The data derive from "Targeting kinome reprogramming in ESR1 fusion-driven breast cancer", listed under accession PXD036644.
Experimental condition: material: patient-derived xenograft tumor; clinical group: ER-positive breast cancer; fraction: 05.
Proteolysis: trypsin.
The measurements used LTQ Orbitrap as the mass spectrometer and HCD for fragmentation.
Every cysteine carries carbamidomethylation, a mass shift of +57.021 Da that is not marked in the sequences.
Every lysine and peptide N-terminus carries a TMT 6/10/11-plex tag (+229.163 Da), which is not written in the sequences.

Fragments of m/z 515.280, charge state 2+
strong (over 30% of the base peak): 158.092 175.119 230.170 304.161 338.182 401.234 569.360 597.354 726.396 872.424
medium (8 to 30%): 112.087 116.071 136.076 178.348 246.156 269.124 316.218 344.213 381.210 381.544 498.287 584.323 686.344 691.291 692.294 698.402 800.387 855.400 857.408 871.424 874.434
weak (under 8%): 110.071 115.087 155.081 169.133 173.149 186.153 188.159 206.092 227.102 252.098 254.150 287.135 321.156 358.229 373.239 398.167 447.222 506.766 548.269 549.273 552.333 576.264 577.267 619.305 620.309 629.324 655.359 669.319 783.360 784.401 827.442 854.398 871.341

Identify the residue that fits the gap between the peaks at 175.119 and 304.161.
Difference 129.042, in line with glutamate (E) (residue mass 129.043).

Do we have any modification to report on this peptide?
No modification to report.

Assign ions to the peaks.
y(1)	175.119
y(2)	304.161
y(5)	629.324
y(6)	686.344
b(1)	344.213
b(2)	401.234
b(3)	498.287
b(4)	597.354
b(5)	726.396
y(1)-NH3	158.092
y(2)-NH3	287.135
y(6)-NH3	669.319
a(1)	316.218
a(2)	373.239
a(4)	569.360
a(5)	698.402
parent-NH3^2	506.766
internal GP	155.081
internal GPV	254.150
R-NH3 immonium	112.087
cleaved tag	230.170

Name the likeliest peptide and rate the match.
NGPVEER, probability 99%

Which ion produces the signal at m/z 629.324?
The ion at m/z 629.324 is y(5), corresponding to the last 5 residues (PVEER), charge 1+.

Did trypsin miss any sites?
No missed sites.